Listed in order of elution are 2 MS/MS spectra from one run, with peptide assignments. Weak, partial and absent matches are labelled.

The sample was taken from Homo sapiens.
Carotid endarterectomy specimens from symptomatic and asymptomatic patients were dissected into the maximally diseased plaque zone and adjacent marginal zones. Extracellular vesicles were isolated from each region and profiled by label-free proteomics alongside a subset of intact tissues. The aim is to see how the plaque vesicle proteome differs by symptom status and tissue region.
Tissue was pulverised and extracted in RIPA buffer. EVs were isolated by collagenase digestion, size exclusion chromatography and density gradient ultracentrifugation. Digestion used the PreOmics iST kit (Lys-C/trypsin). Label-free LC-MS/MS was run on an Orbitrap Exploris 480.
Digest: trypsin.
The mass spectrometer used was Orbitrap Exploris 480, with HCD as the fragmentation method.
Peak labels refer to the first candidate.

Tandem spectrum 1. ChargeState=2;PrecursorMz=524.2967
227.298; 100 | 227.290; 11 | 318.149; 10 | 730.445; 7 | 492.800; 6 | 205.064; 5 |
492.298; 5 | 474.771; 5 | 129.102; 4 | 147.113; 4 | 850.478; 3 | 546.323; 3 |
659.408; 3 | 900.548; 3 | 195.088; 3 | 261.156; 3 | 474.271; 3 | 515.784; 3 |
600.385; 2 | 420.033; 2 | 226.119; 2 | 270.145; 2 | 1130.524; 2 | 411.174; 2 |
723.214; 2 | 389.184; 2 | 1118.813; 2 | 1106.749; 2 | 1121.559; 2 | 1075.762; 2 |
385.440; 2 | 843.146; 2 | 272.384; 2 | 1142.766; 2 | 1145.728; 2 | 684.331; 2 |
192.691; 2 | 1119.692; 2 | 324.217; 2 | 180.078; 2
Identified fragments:
y1 +K 147.113
y2 +N 261.156
y5 +TAL 546.323
y6 +L 659.408
y7 +A 730.445
y9 +GL 900.548
b2 +M[+15.9949]G 205.064
b3 +L 318.149
b4 +A 389.184
y1-H2O 129.102
parent-CH4SO++ 492.298
parent-NH3++ 515.784
Candidate: M[+15.9949]GLALTALNK, almost certain, 99%
Precursor mass error: -0.5 ppm
Bonds covered: 7 of 9

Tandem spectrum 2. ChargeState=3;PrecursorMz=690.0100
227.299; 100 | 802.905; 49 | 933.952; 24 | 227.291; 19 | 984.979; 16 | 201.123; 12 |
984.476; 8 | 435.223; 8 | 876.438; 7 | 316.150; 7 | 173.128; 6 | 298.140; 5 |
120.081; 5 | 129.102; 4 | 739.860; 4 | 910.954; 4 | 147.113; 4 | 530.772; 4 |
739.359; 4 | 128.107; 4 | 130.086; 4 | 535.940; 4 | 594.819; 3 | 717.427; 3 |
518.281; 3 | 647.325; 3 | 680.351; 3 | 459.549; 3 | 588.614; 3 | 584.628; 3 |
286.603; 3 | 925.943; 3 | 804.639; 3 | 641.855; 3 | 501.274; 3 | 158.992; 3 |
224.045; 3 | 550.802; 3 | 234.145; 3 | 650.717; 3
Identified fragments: nothing assigned
Candidate: no reliable match